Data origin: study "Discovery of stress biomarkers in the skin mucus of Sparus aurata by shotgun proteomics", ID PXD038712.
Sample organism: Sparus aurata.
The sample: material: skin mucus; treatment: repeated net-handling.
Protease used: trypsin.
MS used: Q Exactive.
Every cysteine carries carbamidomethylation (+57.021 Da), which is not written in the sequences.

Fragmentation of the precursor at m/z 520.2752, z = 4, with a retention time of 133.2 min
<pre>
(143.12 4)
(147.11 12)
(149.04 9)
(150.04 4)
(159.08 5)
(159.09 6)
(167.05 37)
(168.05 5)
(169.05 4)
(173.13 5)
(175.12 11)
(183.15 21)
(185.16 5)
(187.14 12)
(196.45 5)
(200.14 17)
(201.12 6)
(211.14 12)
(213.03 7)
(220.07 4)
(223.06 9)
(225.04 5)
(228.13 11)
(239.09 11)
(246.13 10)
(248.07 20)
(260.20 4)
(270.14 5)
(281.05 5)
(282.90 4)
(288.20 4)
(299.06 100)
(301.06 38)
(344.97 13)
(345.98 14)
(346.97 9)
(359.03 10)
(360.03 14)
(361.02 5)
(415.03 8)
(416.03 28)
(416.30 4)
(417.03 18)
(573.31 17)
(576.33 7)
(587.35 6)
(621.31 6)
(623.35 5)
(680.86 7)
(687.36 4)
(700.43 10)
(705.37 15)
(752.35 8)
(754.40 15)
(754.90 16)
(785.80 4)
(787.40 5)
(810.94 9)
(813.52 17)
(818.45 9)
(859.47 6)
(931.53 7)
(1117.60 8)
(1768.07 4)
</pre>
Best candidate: SCLPLFDKGELLECIRK [99%]
Formula: C91H152N24O27S2
Calculated mass: 2077.0700 Da
Precursor error: +0.8 ppm
Share of listed intensity explained: 25%
Source protein: Branched-chain-amino-acid aminotransferase (BCAT2, A0A671XD21)
Location: 179-195
Stretches of unproven order: S1-C2, G9-E10, I15-R16
Identified fragments:
| m/z | ion |
|---|---|
| 147.11 | y1 |
| 416.30 | y3 |
| 576.33 | y4 |
| 705.37 | y5 |
| 818.45 | y6 |
| 931.53 | y7 |
| 1117.60 | y9 |
| 623.35 | y10^2 |
| 680.86 | y11^2 |
| 754.40 | y12^2 |
| 810.94 | y13^2 |
| 859.47 | y14^2 |
| 573.31 | y14^3 |
| 248.07 | b2 |
| 687.36 | b12^2 |
| 200.14 | y3-17^2 |
| 220.07 | a2 |
| 754.90 | y12^2 M+1 |